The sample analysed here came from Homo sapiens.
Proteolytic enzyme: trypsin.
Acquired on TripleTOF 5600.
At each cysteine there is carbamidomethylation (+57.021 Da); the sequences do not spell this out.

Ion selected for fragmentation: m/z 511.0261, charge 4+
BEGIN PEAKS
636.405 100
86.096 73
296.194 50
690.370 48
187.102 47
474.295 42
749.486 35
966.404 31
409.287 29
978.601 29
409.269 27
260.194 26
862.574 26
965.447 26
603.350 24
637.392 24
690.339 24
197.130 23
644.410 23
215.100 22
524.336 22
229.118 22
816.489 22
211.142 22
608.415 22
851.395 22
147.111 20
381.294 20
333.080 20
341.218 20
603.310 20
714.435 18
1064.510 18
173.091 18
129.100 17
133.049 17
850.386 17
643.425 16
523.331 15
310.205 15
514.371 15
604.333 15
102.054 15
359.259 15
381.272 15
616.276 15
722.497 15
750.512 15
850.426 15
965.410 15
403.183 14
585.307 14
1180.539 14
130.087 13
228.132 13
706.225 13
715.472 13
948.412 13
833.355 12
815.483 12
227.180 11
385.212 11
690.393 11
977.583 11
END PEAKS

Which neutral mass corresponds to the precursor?
Take the m/z, subtract 1.00728, multiply what remains by 4, and you get 2040.075 Da.

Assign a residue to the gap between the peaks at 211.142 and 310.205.
The gap comes to 99.063. The residue that fits is valine (V), residue mass 99.068.

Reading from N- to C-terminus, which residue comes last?
The residue is lysine (K).

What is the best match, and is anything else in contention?
LPVVIGGLLDVDCSEDVIK - 99%

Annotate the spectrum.
86.10 imm(L/I); 102.05 imm(E); 129.10 y1-H2O; 130.09 y1-NH3; 147.11 y1; 211.14 b2; 228.13 IGG internal; 260.19 y2; 296.19 PVV internal; 310.21 b3; 341.22 IGGL internal; 359.26 y3; 409.29 b4; 474.30 y4; 636.41 b7; 690.37 y6; 749.49 b8; 833.36 y7-NH3; 850.39 y7; 862.57 b9; 948.41 y8-NH3; 965.41 y8; 977.58 b10; 1064.51 y9

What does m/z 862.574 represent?
The ion b9 gives the peak at m/z 862.574; it corresponds to the first 9 residues (LPVVIGGLL), charge 1+.